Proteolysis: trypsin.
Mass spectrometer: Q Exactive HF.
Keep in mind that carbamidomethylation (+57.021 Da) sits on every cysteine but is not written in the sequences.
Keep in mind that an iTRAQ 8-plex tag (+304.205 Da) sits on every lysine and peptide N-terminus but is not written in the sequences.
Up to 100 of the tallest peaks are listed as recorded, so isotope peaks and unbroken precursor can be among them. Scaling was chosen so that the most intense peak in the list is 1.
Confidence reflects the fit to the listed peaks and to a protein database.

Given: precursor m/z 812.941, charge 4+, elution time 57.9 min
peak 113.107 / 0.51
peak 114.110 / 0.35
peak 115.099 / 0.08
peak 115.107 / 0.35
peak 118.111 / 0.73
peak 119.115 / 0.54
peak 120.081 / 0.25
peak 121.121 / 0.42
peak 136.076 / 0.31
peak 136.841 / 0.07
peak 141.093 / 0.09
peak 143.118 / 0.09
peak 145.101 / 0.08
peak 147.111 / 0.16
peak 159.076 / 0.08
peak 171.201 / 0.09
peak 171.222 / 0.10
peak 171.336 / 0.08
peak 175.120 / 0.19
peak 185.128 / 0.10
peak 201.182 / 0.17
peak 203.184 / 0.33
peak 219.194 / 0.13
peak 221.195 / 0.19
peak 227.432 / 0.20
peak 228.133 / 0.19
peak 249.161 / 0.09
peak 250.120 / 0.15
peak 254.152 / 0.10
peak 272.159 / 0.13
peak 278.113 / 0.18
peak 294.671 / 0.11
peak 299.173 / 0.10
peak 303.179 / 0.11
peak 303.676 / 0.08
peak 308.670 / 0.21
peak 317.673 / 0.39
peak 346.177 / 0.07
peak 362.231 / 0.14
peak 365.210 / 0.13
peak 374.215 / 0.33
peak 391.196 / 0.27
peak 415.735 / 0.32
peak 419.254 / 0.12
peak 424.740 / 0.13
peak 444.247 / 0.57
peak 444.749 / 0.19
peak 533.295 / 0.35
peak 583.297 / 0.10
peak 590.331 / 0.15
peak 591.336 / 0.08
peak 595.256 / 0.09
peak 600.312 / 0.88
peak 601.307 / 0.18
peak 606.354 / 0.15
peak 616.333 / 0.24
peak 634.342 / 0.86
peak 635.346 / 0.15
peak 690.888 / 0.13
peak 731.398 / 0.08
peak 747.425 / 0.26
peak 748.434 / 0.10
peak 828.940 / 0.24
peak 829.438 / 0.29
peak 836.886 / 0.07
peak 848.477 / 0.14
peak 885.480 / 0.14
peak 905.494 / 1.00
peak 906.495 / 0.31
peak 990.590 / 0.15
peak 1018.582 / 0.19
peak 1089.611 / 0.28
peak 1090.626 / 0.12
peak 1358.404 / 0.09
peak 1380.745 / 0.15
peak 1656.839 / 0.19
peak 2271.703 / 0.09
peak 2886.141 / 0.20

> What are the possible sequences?
GGNTLTGLALNYIFENSFKPEAGAR (prob. 0.99)

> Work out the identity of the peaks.
113.107 (reporter ion), 114.110 (reporter ion), 115.107 (reporter ion), 118.111 (reporter ion), 119.115 (reporter ion), 121.121 (reporter ion), 136.076 (immonium Y), 159.076 (int. TG), 175.120 (y1), 185.128 (int. LA), 228.133 (int. LN), 250.120 (int. NY-CO), 254.152 (int. LTG-H2O), 272.159 (int. LTG), 278.113 (int. NY), 299.173 (int. ALN), 303.179 (y3), 362.231 (b1), 374.215 (y4), 391.196 (int. LNY), 419.254 (b2), 533.295 (b3), 590.331 (y8^2), 600.312 (y6), 606.354 (a4), 616.333 (b4-H2O), 634.342 (b4), 635.346 (b4 13C), 690.888 (y10^2), 747.425 (b5), 748.434 (b5 13C), 828.940 (y12^2), 829.438 (y12^2 13C), 848.477 (b6), 885.480 (y13^2), 905.494 (b7), 906.495 (b7 13C), 990.590 (a8), 1018.582 (b8), 1089.611 (b9), 1380.745 (y10), 1656.839 (y12)

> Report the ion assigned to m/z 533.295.
The m/z 533.295 peak is b3, meaning the first 3 residues (GGN), charge 1+.

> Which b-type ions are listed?
b1, b2, b3, b4, b5, b6, b7, b8 and b9.

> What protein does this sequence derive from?
Collagen alpha-1(XIV) chain (COL14A1, A0A452FPV4), residues 232 to 256 (not unique: other genes encoding it, 8).

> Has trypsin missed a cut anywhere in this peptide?
No missed cleavages.